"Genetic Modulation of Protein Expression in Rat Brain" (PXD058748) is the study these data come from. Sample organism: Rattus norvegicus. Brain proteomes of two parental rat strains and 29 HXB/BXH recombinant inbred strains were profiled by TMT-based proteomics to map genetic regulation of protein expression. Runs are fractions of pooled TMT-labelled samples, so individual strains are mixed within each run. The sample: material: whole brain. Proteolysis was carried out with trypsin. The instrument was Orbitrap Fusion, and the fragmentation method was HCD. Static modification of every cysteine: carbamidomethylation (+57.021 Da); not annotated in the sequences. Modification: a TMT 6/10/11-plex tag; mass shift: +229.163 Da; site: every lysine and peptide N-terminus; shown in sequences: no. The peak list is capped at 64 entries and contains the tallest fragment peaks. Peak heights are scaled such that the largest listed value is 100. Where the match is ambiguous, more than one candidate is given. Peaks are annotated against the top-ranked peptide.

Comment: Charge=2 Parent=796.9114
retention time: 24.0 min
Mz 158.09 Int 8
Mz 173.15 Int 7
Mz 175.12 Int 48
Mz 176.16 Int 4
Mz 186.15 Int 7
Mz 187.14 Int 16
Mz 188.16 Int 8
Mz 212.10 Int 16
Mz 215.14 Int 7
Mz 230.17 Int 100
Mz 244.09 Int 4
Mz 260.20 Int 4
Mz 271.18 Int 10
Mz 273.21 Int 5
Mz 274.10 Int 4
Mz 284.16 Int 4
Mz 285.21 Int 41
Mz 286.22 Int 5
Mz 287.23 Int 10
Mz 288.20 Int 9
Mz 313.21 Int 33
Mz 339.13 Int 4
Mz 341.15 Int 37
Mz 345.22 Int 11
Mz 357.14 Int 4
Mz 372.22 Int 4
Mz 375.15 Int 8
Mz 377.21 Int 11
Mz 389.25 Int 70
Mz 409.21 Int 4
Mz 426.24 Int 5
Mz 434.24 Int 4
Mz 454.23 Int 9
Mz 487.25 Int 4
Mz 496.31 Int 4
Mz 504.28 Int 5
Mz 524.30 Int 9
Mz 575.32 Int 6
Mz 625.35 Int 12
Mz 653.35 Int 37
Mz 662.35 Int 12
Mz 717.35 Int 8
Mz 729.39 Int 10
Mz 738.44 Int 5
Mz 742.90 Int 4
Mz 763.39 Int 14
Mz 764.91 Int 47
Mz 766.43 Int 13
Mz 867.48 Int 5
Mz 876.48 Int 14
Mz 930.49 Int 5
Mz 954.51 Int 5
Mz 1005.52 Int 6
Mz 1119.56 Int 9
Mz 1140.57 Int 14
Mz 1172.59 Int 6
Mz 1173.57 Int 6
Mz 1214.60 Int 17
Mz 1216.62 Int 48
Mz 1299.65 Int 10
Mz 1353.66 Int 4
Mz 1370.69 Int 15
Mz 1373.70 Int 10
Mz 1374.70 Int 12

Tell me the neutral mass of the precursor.
By the relation M = (m/z − 1.00728) × 2, M is 1591.808 Da.

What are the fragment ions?
158.09  y1-NH3
175.12  y1
230.17  cleaved tag
271.18  y2-NH3
274.10  internal SAD
288.20  y2
341.15  internal PNE
372.22  y3-NH3
375.15  internal TSAD
377.21  b1
389.25  y3
454.23  internal PNEI
487.25  y4-NH3
504.28  y4
524.30  b3-CH4SO
575.32  y5
653.35  b4-CH4SO
662.35  y6
717.35  b4
763.39  y7
764.91  prec-CH4SO²⁺
766.43  b5-CH4SO
867.48  b6-CH4SO
876.48  y8
954.51  b7-CH4SO
1005.52  y9
1119.56  y10
1140.57  b9-CH4SO
1216.62  y11

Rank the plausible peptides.
M(ox)PNEITSADTIR
P(correct): 0.99

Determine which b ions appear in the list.
b1 and b4.

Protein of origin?
Enhancer trap locus 4 (Etl4, A0A8I6GEH8), residues 252 to 263; it is shared, with other genes numbering 1.

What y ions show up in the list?
y1, y2, y3, y4, y5, y6, y7, y8, y9, y10 and y11.

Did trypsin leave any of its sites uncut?
None present.